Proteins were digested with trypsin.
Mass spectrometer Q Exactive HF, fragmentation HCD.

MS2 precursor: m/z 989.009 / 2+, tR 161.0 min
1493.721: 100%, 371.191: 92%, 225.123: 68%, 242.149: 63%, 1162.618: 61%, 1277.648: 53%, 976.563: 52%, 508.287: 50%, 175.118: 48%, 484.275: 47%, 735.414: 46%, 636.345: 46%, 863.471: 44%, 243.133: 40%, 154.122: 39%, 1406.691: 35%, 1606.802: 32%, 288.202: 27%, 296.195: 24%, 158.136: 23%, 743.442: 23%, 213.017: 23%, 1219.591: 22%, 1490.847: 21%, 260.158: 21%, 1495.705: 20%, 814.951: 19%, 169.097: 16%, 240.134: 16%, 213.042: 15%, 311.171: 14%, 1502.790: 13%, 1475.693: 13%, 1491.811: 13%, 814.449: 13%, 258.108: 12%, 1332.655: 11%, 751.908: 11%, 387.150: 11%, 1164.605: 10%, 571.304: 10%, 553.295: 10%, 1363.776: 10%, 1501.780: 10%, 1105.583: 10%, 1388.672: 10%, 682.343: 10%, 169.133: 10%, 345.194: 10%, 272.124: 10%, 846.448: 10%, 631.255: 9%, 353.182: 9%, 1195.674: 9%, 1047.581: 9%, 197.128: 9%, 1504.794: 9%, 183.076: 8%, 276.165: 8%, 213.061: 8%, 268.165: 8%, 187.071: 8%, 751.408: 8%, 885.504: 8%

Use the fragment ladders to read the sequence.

The precursor's neutral mass is 1976.003 Da, given m/z 989.009 and charge 2+.

Take water plus a proton (19.018) as the start and read the y series from the C-terminus:
y1 175.118: +156.100 = R
y2 288.202: +113.084 = L/I
y4 508.287: +220.085 = tentatively G + Y, order unknown
y5 636.345: +128.058 = Q
y6 735.414: +99.069 = V
y7 863.471: +128.057 = Q
y8 976.563: +113.092 = L/I
y10 1162.618: +186.055 = tentatively A + D, or E + G, order unknown
y11 1277.648: +115.030 = D
y12 1406.691: +129.043 = E
y13 1493.721: +87.030 = S
y14 1606.802: +113.081 = L/I
The gap from the last y ion to the whole peptide (MH+) is 370.21, which corresponds to a gap that this step does not resolve

b series, N-terminal end first, starting from the mass of a proton (1.007):
b2 243.133: +242.126 = tentatively E + L/I, or K + N, order unknown
b3 371.191: +128.058 = Q
b4 484.275: +113.084 = L/I
b5 571.304: +87.029 = S

So far the sequence reads {242.126}QLSED{186.055}LQVQ{220.085}LR, with masses in place of the unread parts. Each L may be isoleucine.

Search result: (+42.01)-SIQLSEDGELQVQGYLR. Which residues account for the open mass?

Gap 242.126 -> (+42.01)-SI (242.127)
Gap 186.055 -> GE (186.064)
Gap 220.085 -> GY (220.085)
Total: 1975.985 Da calculated, 1976.003 Da from the precursor.

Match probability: 99%
Fragment ions: 175.118 y1 | 187.071 internal GE | 225.123 b2-H2O | 242.149 internal IQ | 243.133 b2 | 288.202 y2 | 353.182 b3-H2O | 371.191 b3 | 484.275 b4 | 508.287 y4 | 571.304 b5 | 636.345 y5 | 682.343 b6-H2O | 735.414 y6 | 846.448 y7-NH3 | 863.471 y7 | 976.563 y8 | 1162.618 y10 | 1277.648 y11 | 1388.672 y12-H2O | 1406.691 y12 | 1493.721 y13 | 1606.802 y14